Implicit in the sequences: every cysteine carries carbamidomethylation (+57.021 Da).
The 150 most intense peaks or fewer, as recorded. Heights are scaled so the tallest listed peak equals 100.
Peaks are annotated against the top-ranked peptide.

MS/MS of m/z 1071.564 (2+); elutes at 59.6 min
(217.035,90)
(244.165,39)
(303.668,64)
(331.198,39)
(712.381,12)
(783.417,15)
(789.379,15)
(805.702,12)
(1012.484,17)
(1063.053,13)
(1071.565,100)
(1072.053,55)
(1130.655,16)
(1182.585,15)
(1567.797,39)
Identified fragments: 244.165 y2, 331.198 y3, 712.381 b6, 783.417 b7, 1012.484 b9, 1063.053 precursor-17^2+, 1071.565 precursor^2+, 1130.655 y11, 1182.585 b11, 1567.797 y15
Top hit: KLDFAHANDGISLTTQVSPK
Est. probability: 0.90
Not ruled out: none close
Modifications: none
Elemental formula: C94H152N26O31
Calculated monoisotopic mass: 2141.1117 Da
Intensity explained: 56%
Backbone bonds with an ion: 7 of 19
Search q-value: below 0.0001
From protein: Formate acetyltransferase (pfl, Q59934)
Residues: 664-683

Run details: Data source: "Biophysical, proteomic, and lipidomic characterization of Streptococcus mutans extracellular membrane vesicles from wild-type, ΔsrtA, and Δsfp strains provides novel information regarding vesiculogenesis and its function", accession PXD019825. The sample was taken from Streptococcus mutans serotype C. Experimental condition: material: cytoplasmic membrane; medium: Terleckyj defined medium; genotype: wild type. Proteins were digested with trypsin. Source instrument: Q Exactive HF.